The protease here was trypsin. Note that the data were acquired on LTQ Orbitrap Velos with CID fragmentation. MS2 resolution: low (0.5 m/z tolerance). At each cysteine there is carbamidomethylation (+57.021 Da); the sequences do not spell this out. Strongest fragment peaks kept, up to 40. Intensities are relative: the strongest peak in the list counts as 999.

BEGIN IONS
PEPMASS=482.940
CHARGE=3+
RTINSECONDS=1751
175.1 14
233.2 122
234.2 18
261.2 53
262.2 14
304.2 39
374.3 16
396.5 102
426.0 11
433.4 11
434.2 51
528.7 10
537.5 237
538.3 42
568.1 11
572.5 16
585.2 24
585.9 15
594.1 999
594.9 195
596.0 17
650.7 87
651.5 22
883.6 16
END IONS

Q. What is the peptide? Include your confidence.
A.
* FLLINRKEEER | 0.99

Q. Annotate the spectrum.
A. 304.2 (y2), 537.5 (y8^2), 594.1 (y9^2), 396.5 (y9^3), 650.7 (y10^2), 261.2 (b2), 374.3 (b3), 233.2 (a2)

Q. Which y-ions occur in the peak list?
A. y2, y8, y9 and y10.

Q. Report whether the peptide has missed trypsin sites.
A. 2, C-terminal to R6 and K7.

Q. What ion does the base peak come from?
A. m/z 594.1 corresponds to y9^2, i.e. the last 9 residues (LINRKEEER), charge 2+.